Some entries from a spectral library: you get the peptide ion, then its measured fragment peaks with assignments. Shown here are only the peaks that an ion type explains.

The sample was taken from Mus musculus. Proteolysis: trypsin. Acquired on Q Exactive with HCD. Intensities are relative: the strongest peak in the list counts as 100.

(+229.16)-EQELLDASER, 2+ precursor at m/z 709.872
[102.055, 6] "Imm-E" / [112.087, 8] "Imm-R-NH3" / [158.093, 15] "y1-NH3" / [175.119, 65] "y1" / [217.082, 5] "internal SE" / [229.118, 4] "internal LD" / [230.170, 78] "intact tag" / [258.108, 4] "internal QE" / [287.136, 5] "y2-NH3" / [304.161, 5] "y2"
[331.218, 18] "a1" / [359.213, 31] "b1" / [374.167, 5] "y3-NH3" / [391.192, 3] "y3" / [444.221, 8] "y4-H2O" / [445.201, 6] "y4-NH3" / [462.231, 100] "y4" / [487.272, 21] "b2" / [577.259, 5] "y5" / [588.319, 10] "a3"
[616.314, 49] "b3" / [690.339, 4] "y6" / [729.398, 32] "b4" / [803.428, 10] "y7" / [842.485, 12] "b5" / [932.466, 3] "y8" / [957.509, 43] "b6" / [1028.546, 5] "b7" / [1043.503, 5] "y9-NH3" / [1060.520, 4] "y9"
Estimated confidence: 0.99

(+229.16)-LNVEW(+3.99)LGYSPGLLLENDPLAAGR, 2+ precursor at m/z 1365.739
[112.087, 2] "Imm-R-NH3" / [136.076, 2] "Imm-Y" / [155.081, 3] "internal PG" / [158.093, 3] "y1-NH3" / [175.119, 12] "y1" / [183.149, 14] "internal PL-CO" / [211.144, 10] "internal PL" / [215.114, 3] "y2-NH3" / [230.170, 69] "intact tag" / [268.165, 2] "internal PGL"
[282.181, 9] "internal PLA" / [303.177, 3] "y3" / [315.259, 13] "a1" / [343.255, 30] "b1" / [353.218, 6] "internal PLAA" / [357.188, 2] "y4-NH3" / [374.215, 2] "y4" / [429.303, 8] "a2" / [457.298, 36] "b2" / [528.372, 14] "a3"
[556.366, 15] "b3" / [567.326, 6] "y6-NH3" / [584.352, 100] "y6" / [657.410, 3] "a4" / [685.408, 14] "b4" / [875.483, 17] "b5" / [988.564, 8] "b6" / [1045.585, 3] "b7" / [1208.646, 2] "b8"
Estimated confidence: 0.90

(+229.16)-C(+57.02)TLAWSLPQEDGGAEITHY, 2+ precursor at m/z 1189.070
[110.072, 100] "Imm-H" / [159.092, 5] "Imm-W" / [201.088, 4] "internal AE" / [211.119, 7] "internal TH-CO" / [215.139, 5] "internal TL" / [221.104, 7] "internal TH-H2O" / [226.119, 24] "internal PQ" / [230.171, 40] "intact tag" / [239.114, 49] "internal TH" / [258.109, 5] "internal QE"
[301.130, 25] "y2-H2O" / [319.140, 49] "y2" / [355.161, 20] "internal PQE" / [362.206, 21] "a1" / [390.201, 38] "b1" / [420.188, 15] "y3" / [463.254, 18] "a2" / [470.189, 20] "internal PQED" / [473.238, 6] "b2-H2O" / [491.249, 42] "b2"
[533.273, 5] "y4" / [576.338, 19] "a3" / [586.323, 8] "b3-H2O" / [604.333, 61] "b3" / [647.375, 8] "a4" / [675.370, 84] "b4" / [833.455, 13] "a5" / [847.394, 6] "y8" / [861.450, 30] "b5" / [920.492, 7] "a6"
[930.471, 29] "b6-H2O" / [948.482, 37] "b6" / [1033.570, 5] "a7" / [1043.556, 24] "b7-H2O" / [1061.567, 15] "b7"
Estimated confidence: 0.99